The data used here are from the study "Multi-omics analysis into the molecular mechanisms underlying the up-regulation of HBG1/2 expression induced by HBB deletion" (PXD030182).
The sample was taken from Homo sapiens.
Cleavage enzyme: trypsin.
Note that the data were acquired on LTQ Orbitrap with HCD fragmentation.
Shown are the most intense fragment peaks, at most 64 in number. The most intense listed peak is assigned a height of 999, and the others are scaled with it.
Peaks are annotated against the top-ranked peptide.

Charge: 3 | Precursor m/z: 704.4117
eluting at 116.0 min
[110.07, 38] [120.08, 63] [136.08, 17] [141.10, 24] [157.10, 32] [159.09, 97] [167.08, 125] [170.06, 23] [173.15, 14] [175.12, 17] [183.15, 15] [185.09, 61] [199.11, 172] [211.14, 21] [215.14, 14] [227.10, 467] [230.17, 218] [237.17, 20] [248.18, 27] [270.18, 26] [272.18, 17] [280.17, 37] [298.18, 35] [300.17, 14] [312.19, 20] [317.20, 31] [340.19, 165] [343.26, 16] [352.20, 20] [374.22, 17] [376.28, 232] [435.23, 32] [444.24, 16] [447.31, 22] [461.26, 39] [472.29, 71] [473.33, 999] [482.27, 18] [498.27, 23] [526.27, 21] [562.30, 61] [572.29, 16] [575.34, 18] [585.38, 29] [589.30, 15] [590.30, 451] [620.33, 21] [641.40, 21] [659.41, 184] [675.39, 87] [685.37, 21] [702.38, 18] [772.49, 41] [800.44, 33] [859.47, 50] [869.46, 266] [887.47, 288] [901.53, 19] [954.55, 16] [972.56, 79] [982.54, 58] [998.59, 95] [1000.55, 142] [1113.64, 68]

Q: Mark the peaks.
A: 473.33 y(2); 227.10 internal PE; 590.30 b(4); 887.47 b(7); 869.46 b(7)-H2O; 376.28 y(1); 230.17 tag ion; 659.41 y(3); 199.11 internal PE-CO; 340.19 internal ELP; 1000.55 b(8); 167.08 internal PS-H2O; 159.09 imm W; 998.59 y(6); 972.56 a(8); 1113.64 b(9); 562.30 a(4); 185.09 internal PS; 982.54 b(8)-H2O; 859.47 a(7); 772.49 y(4); 461.26 b(3); 280.17 internal LPS-H2O; 298.18 internal LPS; 800.44 b(6); 157.10 internal PS-CO; 317.20 b(1); 685.37 b(5)-H2O; 211.14 internal LP; 641.40 y(3)-H2O; 526.27 internal PEIW; 237.17 y(2)++; 901.53 y(5); 374.22 b(2); 272.18 internal IW-CO; 572.29 b(4)-H2O; 183.15 internal LP-CO; 300.17 internal IW

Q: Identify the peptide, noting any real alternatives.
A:
* (tmt)-SGSELPSILPEIWPK(tmt), probability 0.99

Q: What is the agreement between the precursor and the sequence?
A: The m/z should be 704.4099 in theory, so the error is +2.5 ppm.

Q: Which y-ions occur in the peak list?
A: y1, y2, y3, y4, y5 and y6.